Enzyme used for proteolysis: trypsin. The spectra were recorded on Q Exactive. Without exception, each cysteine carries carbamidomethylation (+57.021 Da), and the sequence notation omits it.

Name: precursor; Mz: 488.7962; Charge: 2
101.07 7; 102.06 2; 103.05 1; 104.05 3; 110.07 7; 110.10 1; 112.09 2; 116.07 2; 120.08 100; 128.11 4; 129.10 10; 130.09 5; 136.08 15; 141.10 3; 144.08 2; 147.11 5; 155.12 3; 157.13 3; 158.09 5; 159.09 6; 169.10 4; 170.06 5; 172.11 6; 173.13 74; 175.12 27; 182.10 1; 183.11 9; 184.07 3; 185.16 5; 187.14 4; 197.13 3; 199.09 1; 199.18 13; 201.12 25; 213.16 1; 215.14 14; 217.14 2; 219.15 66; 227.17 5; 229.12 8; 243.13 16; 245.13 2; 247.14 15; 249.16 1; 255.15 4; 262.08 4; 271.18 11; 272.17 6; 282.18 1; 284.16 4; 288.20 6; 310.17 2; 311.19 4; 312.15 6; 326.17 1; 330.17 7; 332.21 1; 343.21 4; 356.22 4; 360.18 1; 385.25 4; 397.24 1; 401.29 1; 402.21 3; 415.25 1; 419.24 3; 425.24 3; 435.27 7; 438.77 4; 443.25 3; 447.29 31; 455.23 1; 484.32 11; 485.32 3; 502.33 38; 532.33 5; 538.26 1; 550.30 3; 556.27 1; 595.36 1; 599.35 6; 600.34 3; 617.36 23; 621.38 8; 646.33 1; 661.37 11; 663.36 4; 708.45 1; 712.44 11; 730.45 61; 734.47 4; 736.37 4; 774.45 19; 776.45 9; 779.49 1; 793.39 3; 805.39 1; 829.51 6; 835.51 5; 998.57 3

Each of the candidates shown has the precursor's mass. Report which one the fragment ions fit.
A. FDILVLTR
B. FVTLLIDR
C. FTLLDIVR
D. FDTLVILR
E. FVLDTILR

Which one? E, FVLDTILR.

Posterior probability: 0.99
Peak identities:
  112.09 Imm-R-NH3
  120.08 Imm-F
  158.09 y1-NH3
  175.12 y1
  185.16 int(VL-CO)
  187.14 int(TI-CO)
  197.13 int(TI-H2O)
  199.18 int(IL-CO)
  201.12 int(LD-CO)
  213.16 int(VL)
  215.14 int(TI)
  219.15 a2
  227.17 int(IL)
  229.12 int(LD)
  247.14 b2
  271.18 y2-NH3
  288.20 y2
  312.15 int(LDT-H2O)
  330.17 int(LDT)
  401.29 y3
  443.25 int(LDTI)
  484.32 y4-H2O
  502.33 y4
  599.35 y5-H2O
  600.34 y5-NH3
  617.36 y5
  712.44 y6-H2O
  730.45 y6
  829.51 y7